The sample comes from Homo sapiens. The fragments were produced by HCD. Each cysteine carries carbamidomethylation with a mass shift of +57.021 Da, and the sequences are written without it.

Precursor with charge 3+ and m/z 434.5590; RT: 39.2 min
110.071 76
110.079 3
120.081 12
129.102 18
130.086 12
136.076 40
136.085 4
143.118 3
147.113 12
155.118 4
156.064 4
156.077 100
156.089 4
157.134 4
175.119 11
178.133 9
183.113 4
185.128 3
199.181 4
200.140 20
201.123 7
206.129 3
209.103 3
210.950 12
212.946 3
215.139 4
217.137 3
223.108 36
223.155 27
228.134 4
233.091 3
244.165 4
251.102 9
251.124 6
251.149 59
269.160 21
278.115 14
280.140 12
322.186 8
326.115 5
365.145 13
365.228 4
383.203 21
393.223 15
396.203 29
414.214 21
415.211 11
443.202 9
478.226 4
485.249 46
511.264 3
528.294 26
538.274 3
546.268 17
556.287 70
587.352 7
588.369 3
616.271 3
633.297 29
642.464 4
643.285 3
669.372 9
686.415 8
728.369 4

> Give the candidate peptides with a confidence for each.
HLYAALSYNLH (confidence 99%)

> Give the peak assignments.
110.071 [immonium H], 136.076 [immonium Y], 156.077 [y1], 157.134 [int(AL-CO)], 183.113 [int(LS-H2O)], 185.128 [int(AL)], 200.140 [int(NL-CO)], 201.123 [int(LS)], 223.108 [int(SY-CO)], 223.155 [a2], 228.134 [int(NL)], 233.091 [int(SY-H2O)], 251.102 [int(SY)], 251.149 [b2], 269.160 [y2], 278.115 [int(YN)], 365.145 [int(SYN)], 383.203 [y3], 396.203 [b3-H2O], 414.214 [b3], 478.226 [int(LSYN)], 485.249 [b4], 528.294 [a5], 538.274 [b5-H2O], 546.268 [y4], 556.287 [b5], 616.271 [y5-NH3], 633.297 [y5], 669.372 [b6], 728.369 [y6-H2O]

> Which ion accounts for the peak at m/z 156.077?
The signal at m/z 156.077 corresponds to y1, namely the last residue (H), charge 1+.

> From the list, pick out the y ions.
y1, y2, y3, y4 and y5.

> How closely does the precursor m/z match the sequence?
Compared with the calculated m/z (434.5594), the error amounts to -1.0 ppm.